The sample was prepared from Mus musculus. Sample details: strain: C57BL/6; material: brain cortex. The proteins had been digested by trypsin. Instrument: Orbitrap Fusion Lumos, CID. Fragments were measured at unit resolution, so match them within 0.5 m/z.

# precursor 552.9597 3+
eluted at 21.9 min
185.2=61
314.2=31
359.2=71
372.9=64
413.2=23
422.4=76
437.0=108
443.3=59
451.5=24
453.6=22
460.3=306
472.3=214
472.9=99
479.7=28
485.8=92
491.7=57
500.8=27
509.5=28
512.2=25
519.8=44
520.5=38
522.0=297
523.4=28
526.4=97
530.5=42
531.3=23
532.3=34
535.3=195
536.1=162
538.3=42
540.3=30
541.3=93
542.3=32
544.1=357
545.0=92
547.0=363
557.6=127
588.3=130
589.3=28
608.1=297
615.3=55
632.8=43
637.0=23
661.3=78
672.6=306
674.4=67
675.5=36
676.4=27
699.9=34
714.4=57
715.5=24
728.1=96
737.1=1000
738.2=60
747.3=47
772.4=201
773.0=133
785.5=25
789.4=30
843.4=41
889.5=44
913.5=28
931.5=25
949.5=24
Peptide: IAEETAVAQRPGGTTR - very high, 99%
Precursor mass error: -1.1 ppm
Bond coverage: 10 of 15
Protein's organism: Mus musculus
Annotation:
y14++	737.1
prec-H2O+++	547.0
b5+	544.1
y13++	672.6
y10++	522.0
y12++	608.1
y9++	472.3
y15++	772.4
b10++	535.3
y6+	588.3
y11++	557.6
y8++	437.0
b10-H2O++ or b5-H2O+	526.4
y14-H2O++	728.1
b5+ iso1	545.0
y3-H2O+	359.2
b2+	185.2
b4+	443.3
b7+	714.4
b6+	615.3
b3+	314.2
y6+ iso1	589.3
b9+	913.5
b8+	785.5
b7+ iso1	715.5